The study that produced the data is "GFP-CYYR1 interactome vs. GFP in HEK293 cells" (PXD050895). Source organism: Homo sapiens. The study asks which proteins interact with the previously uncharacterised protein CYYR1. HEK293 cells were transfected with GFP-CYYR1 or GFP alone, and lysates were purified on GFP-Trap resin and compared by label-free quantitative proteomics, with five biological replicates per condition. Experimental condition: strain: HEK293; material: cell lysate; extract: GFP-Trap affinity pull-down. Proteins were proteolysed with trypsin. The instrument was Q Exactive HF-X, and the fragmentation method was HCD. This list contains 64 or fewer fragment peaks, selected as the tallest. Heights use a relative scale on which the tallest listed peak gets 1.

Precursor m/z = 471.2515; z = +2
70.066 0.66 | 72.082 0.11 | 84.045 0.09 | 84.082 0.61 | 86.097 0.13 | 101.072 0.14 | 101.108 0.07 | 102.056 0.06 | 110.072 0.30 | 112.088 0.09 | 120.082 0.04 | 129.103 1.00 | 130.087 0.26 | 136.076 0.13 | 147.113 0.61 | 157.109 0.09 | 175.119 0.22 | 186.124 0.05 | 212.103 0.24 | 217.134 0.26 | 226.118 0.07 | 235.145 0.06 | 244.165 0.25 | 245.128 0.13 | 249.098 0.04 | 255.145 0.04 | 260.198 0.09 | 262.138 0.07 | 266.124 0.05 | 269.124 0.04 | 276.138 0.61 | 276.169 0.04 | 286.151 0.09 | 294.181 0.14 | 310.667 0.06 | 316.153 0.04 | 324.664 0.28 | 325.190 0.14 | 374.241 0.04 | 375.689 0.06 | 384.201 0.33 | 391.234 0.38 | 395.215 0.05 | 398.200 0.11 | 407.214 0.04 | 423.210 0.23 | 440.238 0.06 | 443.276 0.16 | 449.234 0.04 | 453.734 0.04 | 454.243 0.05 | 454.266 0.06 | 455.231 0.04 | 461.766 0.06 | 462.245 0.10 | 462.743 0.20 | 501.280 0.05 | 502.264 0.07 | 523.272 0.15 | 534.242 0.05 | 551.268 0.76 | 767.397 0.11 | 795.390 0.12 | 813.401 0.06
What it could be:
* REHQPFK - 99%
Mods: none
Chemical formula: C42H64N14O11
Mass error: +0.6 ppm
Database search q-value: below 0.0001
Order taken from the database: R1-E2
Peaks accounted for: 129.103 = y1-H2O, 551.268 = b4, 70.066 = imm(P), 147.113 = y1, 84.082 = imm(K-NH3), 276.138 = b4++, 391.234 = y3, 110.072 = imm(H), 324.664 = b5++, 217.134 = internal-PF-CO, 130.087 = y1-NH3, 423.210 = b3, 523.272 = a4, 101.072 = imm(Q), 294.181 = y2, 245.128 = internal-PF, 795.390 = b6, 398.200 = b6++, 767.397 = a6, 462.245 = p-H2O++, 286.151 = b2, 84.045 = imm(E-H2O), 112.088 = imm(R-NH3), 226.118 = internal-QP, 502.264 = y4-NH3, 101.108 = imm(K), 102.056 = imm(E), 534.242 = b4-NH3, 501.280 = y4-H2O, 395.215 = a3, 266.124 = internal-HQ, 120.082 = imm(F), 276.169 = y2-H2O, 316.153 = b5-NH3++, 269.124 = b2-NH3